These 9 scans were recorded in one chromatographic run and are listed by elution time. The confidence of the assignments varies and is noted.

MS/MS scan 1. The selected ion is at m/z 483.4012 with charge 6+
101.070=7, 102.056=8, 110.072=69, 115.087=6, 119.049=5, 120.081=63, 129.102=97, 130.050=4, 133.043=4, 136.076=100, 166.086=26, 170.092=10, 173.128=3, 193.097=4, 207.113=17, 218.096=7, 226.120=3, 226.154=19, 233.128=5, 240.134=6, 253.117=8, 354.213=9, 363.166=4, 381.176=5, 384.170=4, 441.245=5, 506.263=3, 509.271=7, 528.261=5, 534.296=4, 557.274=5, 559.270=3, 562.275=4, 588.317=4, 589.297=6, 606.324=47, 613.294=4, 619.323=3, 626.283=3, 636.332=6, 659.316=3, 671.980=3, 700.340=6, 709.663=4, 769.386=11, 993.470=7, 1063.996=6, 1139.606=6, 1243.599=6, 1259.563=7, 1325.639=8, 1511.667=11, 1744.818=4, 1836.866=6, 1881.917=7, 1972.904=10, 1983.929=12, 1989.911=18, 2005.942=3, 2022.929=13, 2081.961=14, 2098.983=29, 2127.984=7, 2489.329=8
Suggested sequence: NMKNYKGYEKKPYC[Carbamidomethyl]NAHYPKQSF
P(correct): 0.90
Peak identities: Q immonium (101.07), E immonium (102.06), H immonium (110.07), F immonium (120.08), C(cam) immonium (133.04), Y immonium (136.08), y1+ (166.09), a2+ (218.10), internal KP (226.15), y2+ (253.12), internal PKQ (354.21), y3-H2O+ (363.17), y3+ (381.18), internal PKQS (441.25), y4+ (509.27), y5-H2O+ (588.32), y5-NH3+ (589.30), y5+ (606.32), y10++ (626.28), b17+++ (709.66), y6+ (769.39), b17++ (1064.00), y21++ (1325.64), y12+ (1511.67), b16-NH3+ (1972.90), b16+ (1989.91), y17-H2O+ (2098.98)

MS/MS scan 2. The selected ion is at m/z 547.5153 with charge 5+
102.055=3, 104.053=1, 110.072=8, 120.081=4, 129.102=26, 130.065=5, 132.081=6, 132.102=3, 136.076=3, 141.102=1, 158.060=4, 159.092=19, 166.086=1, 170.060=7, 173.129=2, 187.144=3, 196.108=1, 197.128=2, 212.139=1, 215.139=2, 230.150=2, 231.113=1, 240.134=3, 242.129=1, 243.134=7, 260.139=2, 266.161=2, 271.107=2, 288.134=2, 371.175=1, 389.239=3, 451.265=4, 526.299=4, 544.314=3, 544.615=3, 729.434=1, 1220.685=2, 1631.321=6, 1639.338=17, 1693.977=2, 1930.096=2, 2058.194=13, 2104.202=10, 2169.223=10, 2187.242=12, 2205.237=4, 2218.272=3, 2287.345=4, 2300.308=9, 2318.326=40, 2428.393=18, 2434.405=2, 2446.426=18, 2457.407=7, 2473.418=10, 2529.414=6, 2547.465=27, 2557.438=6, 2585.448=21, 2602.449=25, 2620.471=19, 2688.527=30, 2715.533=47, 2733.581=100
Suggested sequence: WTKTLPRKIEELKRSQNVHKEL
P(correct): 0.90
Peak identities: E immonium (102.06), H immonium (110.07), y1+ (132.10), W immonium (159.09), y2-H2O+ (243.13), a2+ (260.14), b2+ (288.13), y3+ (389.24), y11+++ (451.27), y4+ (526.30), y10-H2O+ (1220.69), y17+ (2104.20), y19-H2O+ (2300.31), y19+ (2318.33), y20+ (2446.43), b20+ (2473.42), y21+ (2547.47), b21-NH3+ (2585.45), b21+ (2602.45)

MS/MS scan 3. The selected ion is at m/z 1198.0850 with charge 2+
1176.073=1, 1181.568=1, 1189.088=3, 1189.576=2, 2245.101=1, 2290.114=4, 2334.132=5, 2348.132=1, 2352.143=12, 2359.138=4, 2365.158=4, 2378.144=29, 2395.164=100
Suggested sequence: MGSNRGASQAGMTGYGRPRQIIS
P(correct): 0.60
Peak identities: precursor-H2O++ (1189.09), precursor-NH3++ (1189.58), b22+ (2290.11), precursor+ (2395.16)

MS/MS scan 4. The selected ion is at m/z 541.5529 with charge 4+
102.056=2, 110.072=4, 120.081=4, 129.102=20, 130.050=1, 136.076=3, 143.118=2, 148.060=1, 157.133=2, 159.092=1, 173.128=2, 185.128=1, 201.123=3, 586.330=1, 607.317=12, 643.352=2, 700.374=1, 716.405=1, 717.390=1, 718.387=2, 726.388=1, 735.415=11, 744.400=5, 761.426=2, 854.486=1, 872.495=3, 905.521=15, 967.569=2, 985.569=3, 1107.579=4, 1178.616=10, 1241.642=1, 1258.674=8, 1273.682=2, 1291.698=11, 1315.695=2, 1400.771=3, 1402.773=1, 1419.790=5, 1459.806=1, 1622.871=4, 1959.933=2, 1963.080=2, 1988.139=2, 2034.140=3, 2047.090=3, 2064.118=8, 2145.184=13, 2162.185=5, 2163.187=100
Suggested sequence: VTRTQGTKIASDGLKGRVFE
P(correct): 0.99
Peak identities: E immonium (102.06), F immonium (120.08), y1-H2O+ (130.05), y1+ (148.06), internal IA-CO (157.13), a2+ (173.13), internal IA (185.13), b2+ (201.12), b5+ (586.33), y5+ (607.32), b6+ (643.35), a7+ (716.41), y6-NH3+ (718.39), b7-H2O+ (726.39), y6+ (735.42), b7+ (744.40), b8-H2O+ (854.49), b8+ (872.50), y8+ (905.52), b9-H2O+ (967.57), y10+ (1107.58), y11+ (1178.62), b12-NH3+ (1241.64), b12+ (1258.67), y12-H2O+ (1273.68), y12+ (1291.70), b13+ (1315.70), y13-NH3+ (1402.77), y13+ (1419.79), y18+ (1963.08), y19-NH3+ (2047.09), y19+ (2064.12), precursor+ (2163.19)

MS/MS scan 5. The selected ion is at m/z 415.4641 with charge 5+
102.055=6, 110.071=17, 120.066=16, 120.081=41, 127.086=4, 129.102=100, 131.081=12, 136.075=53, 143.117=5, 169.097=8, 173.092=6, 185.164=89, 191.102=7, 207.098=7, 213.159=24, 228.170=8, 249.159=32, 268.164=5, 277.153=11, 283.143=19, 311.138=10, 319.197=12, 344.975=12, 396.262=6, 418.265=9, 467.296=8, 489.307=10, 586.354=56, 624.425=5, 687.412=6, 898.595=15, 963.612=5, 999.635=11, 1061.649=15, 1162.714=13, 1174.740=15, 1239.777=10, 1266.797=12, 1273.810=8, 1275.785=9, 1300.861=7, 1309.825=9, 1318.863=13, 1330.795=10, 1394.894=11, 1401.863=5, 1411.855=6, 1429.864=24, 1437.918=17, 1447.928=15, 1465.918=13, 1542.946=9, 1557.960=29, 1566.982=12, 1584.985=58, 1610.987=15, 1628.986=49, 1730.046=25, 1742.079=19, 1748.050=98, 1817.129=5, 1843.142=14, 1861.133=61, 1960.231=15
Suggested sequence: LVLYFKLRPKKTPAVKAT
P(correct): 0.99
Peak identities: y1-H2O+ (102.06), y1+ (120.07), F immonium (120.08), Y immonium (136.08), internal PA (169.10), y2-H2O+ (173.09), a2+ (185.16), y2+ (191.10), b2+ (213.16), internal VK (228.17), internal LY-CO (249.16), internal PAV (268.16), internal LY (277.15), internal YF-CO (283.14), internal YF (311.14), y3+ (319.20), internal PAVK (396.26), y4+ (418.27), internal PAVKA (467.30), b4+ (489.31), y6+ (586.35), y12+ (1309.83), y13+ (1437.92), b13-H2O+ (1566.98), b13+ (1584.99), y15-H2O+ (1730.05), y15+ (1748.05), y16+ (1861.13)

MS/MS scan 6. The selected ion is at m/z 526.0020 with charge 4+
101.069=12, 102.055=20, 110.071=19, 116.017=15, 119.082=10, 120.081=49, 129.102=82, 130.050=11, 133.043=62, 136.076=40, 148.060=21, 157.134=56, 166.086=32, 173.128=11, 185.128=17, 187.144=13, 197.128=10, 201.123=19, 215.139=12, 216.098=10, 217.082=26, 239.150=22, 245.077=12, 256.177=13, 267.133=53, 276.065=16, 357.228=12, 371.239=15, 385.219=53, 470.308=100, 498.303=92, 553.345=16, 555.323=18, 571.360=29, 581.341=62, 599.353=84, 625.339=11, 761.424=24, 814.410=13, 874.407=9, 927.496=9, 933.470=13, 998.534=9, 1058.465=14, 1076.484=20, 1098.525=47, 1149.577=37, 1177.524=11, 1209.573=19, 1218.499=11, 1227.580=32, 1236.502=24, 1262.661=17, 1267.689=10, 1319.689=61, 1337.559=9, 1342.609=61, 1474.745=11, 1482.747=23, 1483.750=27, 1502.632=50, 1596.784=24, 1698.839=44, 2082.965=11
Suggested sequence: VREITC[Carbamidomethyl]DEGC[Carbamidomethyl]QKMKVTF
P(correct): 0.99
Peak identities: E immonium (102.06), b2-NH3++ (120.08), C(cam) immonium (133.04), y1+ (166.09), b2-NH3+ (239.15), b2+ (256.18), y2+ (267.13), a3+ (357.23), b3+ (385.22), a4+ (470.31), b4+ (498.30), b5-H2O+ (581.34), b5+ (599.35), y5+ (625.34), b7+ (874.41), y10-H2O+ (1209.57), y10+ (1227.58), y11+ (1342.61), y12+ (1502.63)

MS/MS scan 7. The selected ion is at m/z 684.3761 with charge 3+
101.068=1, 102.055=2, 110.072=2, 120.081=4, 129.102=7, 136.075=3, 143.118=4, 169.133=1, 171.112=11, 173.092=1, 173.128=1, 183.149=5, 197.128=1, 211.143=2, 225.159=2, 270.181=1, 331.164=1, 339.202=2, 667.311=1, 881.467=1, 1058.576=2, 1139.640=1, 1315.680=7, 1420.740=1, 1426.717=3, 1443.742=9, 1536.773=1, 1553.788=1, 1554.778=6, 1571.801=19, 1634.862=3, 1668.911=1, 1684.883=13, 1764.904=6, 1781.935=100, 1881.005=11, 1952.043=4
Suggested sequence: VAVPLQQGAEQQRRQPVF
P(correct): 0.90
Peak identities: E immonium (102.06), F immonium (120.08), a2+ (143.12), internal VP-CO (169.13), b2+ (171.11), internal PL-CO (183.15), internal VP (197.13), internal PL (211.14), b3+ (270.18), internal PLQ (339.20), y8+ (1058.58), y11+ (1315.68), y12-NH3+ (1426.72), y12+ (1443.74), y13-H2O+ (1553.79), y13-NH3+ (1554.78), y13+ (1571.80), y14+ (1684.88), y15-NH3+ (1764.90), y15+ (1781.94), y16+ (1881.01), y17+ (1952.04)

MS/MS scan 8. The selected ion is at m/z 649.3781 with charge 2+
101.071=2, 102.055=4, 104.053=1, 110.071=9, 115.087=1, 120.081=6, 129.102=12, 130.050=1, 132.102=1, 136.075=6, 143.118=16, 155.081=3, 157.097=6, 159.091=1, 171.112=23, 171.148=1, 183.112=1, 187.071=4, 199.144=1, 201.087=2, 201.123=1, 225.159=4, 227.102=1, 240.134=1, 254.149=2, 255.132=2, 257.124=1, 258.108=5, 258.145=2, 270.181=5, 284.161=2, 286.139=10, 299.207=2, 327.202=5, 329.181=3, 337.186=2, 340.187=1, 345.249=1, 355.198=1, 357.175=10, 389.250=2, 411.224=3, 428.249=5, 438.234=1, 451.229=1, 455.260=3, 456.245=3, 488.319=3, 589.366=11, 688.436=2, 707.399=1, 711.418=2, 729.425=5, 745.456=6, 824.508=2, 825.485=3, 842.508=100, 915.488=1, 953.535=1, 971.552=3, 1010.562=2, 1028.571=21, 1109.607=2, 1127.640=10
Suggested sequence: AVVGEPGVTVTRL
P(correct): 0.99
Peak identities: E immonium (102.06), internal VG-CO (129.10), y1+ (132.10), a2+ (143.12), internal PG (155.08), internal VG (157.10), b2+ (171.11), internal VV-CO (171.15), internal VT-H2O (183.11), internal GE (187.07), internal VV (199.14), internal VT (201.12), internal EP (227.10), internal GVT-H2O (240.13), internal PGV (254.15), internal GVT (258.15), b3+ (270.18), internal VGE (286.14), a4+ (299.21), b4+ (327.20), internal PGVT (355.20), y3+ (389.25), a5+ (428.25), b5-H2O+ (438.23), b5+ (456.25), y4+ (488.32), y5+ (589.37), y6+ (688.44), y7+ (745.46), y8-NH3+ (825.49), y8+ (842.51), y9-H2O+ (953.54), y9+ (971.55), y10+ (1028.57), y11+ (1127.64)

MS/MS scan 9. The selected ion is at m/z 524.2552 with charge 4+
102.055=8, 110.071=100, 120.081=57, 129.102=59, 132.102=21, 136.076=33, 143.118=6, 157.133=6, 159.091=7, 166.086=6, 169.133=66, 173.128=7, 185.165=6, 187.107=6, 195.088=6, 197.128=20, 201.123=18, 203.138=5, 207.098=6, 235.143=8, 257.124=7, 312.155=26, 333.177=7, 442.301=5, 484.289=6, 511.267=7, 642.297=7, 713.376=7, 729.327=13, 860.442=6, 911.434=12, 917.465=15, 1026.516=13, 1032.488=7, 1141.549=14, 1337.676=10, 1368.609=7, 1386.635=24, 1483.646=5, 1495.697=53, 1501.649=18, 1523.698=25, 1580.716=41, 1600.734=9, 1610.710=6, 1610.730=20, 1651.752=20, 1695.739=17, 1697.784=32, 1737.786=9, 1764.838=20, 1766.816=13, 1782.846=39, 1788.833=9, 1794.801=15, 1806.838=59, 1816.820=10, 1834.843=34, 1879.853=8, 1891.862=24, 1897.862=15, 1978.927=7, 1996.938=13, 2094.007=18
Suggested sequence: PVDPQRMSIFGHSMGGHGAL
P(correct): 0.99
Peak identities: H immonium (110.07), F immonium (120.08), y1+ (132.10), a2+ (169.13), internal SI-CO (173.13), internal GH (195.09), b2+ (197.13), internal SI (201.12), y2+ (203.14), b3+ (312.16), y6+ (511.27), y7+ (642.30), internal PQRMSI (713.38), y8+ (729.33), b8+ (911.43), b16+ (1697.78), y17-H2O+ (1764.84), y17+ (1782.85), a17+ (1806.84), b17-H2O+ (1816.82), b17+ (1834.84), y18-H2O+ (1879.85), b18+ (1891.86), y18+ (1897.86), y19-H2O+ (1978.93), y19+ (1996.94), precursor+ (2094.01)

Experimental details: Sample from Mus musculus. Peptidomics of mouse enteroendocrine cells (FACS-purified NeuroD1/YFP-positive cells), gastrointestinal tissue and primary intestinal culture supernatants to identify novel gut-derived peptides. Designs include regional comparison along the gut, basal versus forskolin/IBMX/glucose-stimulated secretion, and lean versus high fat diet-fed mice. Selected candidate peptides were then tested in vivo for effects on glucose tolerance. No digest: the peptides were measured without adding a protease. The mass spectrometer used for acquisition was Q Exactive.